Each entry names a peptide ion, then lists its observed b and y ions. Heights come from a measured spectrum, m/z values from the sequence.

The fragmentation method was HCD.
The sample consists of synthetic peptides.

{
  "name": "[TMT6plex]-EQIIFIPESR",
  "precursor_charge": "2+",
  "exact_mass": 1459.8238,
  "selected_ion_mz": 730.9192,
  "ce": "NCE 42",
  "ions": [[262.151, 1000, "y2"], [487.271, 760, "b2"], [600.355, 670, "b3"], [713.440, 610, "b4"], [359.213, 480, "b1"], [175.119, 400, "y1"], [860.508, 370, "b5"], [488.246, 360, "y4"], [861.483, 220, "y7"], [748.399, 130, "y6"], [974.567, 110, "y8"], [973.592, 80, "b6"], [1102.625, 80, "y9"], [391.194, 20, "y3"]]
}

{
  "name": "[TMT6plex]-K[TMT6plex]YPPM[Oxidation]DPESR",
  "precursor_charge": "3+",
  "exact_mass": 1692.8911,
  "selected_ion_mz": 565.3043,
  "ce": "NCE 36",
  "ions": [[488.246, 1000, "y4"], [262.151, 402, "y2"], [375.749, 351, "b2(2+)"], [603.833, 278, "b6(2+)"], [294.218, 165, "b1(2+)"], [175.119, 155, "y1"], [750.491, 103, "b2"], [424.276, 82, "b3(2+)"], [587.428, 82, "b1"], [472.711, 41, "y8(2+)"], [716.881, 41, "b8(2+)"], [847.361, 41, "y7"], [944.414, 41, "y8"], [546.320, 21, "b5(2+)"], [424.184, 10, "y7(2+)"], [603.273, 10, "y5"], [760.397, 10, "b9(2+)"]]
}

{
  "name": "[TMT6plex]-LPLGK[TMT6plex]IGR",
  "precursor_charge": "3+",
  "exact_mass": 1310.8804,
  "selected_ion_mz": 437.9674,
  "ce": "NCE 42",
  "ions": [[485.324, 1000, "y7(2+)"], [343.254, 840, "b1"], [175.119, 800, "y1"], [484.339, 300, "b5(2+)"], [969.641, 110, "y7"], [232.140, 80, "y2"], [436.798, 80, "y6(2+)"], [380.256, 60, "y5(2+)"], [759.504, 60, "y5"], [553.391, 50, "b3"], [610.413, 50, "b4"], [440.307, 40, "b2"], [872.588, 40, "y6"], [540.881, 30, "b6(2+)"], [351.745, 20, "y4(2+)"]]
}